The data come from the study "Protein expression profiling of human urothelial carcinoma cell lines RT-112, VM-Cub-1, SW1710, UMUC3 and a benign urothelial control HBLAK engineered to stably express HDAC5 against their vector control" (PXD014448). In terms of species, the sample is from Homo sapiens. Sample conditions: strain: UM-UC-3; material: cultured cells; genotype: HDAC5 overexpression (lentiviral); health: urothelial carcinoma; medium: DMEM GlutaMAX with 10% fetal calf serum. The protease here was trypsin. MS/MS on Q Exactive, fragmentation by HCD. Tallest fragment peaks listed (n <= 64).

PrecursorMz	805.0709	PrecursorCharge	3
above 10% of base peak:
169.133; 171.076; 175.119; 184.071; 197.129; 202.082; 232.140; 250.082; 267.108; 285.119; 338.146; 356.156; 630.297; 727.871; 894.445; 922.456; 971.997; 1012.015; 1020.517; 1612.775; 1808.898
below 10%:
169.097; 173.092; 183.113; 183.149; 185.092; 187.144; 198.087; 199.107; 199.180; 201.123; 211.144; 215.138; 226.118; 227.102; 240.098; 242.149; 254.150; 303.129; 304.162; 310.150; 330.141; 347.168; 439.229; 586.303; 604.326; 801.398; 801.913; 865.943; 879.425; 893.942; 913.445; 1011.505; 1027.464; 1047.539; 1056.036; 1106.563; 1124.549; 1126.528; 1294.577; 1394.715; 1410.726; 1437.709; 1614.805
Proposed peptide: (cam)-GSTAPVGGGAFPTIVEREPWDGR
Conf.: 70%
Observed mass: 2412.191 Da
Peak labels:
- AP internal, 169.097
- PV-CO internal, 169.133
- TA internal, 173.092
- y_1, 175.119
- b_2-H2O, 184.071
- TI-CO internal, 187.144
- PV internal, 197.129
- PT internal, 199.107
- b_2, 202.082
- TI internal, 215.138
- EP internal, 227.102
- y_2, 232.140
- PVG internal, 254.150
- b_3-H2O, 285.119
- b_3, 303.129
- y_3-NH3, 330.141
- y_3, 347.168
- b_4-H2O, 356.156
- PVGGGA internal, 439.229
- y_5, 630.297
- y_12++, 727.871
- y_13++, 801.398
- y_16++, 893.942
- y_16++ 13C, 894.445
- y_17-H2O++, 913.445
- y_17++, 922.456
- y_18++, 971.997
- y_19-H2O++, 1011.505
- y_19-H2O++ 13C, 1012.015
- y_19++, 1020.517
- y_8-NH3, 1027.464
- y_20++, 1056.036
- y_21++, 1106.563
- y_9-NH3, 1126.528
- y_12-NH3, 1437.709